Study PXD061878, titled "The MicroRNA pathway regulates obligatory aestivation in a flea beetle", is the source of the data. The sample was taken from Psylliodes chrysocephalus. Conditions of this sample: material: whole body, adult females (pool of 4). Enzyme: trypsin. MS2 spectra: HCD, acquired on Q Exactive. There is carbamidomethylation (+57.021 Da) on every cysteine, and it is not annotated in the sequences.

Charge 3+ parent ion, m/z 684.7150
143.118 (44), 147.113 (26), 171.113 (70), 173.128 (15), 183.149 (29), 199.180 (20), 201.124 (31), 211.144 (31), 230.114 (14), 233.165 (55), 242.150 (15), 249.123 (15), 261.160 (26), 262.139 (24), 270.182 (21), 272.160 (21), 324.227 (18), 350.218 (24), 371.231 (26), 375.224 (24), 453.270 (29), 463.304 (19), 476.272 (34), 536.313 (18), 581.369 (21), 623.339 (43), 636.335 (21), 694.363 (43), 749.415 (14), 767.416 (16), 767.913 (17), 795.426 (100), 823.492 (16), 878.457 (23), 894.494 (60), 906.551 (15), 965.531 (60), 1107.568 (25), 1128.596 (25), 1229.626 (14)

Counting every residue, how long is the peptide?
Length: 19 residues.

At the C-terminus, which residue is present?
It is lysine (K).

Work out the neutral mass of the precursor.
It comes to 2051.123 Da, via (m/z − 1.00728) × 3.

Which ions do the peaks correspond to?
y1 +K	147.113
y2 +D	262.139
y3 +L	375.224
y4 +T	476.272
y5 +F	623.339
y7 +TA	795.426
y8 +V	894.494
y9 +A	965.531
y10 +Y	1128.596
b2 +VA	171.113
b3 +V	270.182
b4 +T	371.231
b6 +PL	581.369
b8 +IE	823.492
a2	143.118
internal VT-CO	173.128
internal PL-CO	183.149
internal VT	201.124
internal PL	211.144
internal FT	249.123
internal AVT	272.160
internal PLI	324.227
internal PLIE	453.270

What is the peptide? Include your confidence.
VAVTPLIETYAVTAFTLDK
Match confidence: 99%
Other possibilities: none

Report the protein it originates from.
Phospholipid/glycerol acyltransferase domain-containing protein (PSYICH_LOCUS1388, A0A9P0CIE2), residues 765 to 783.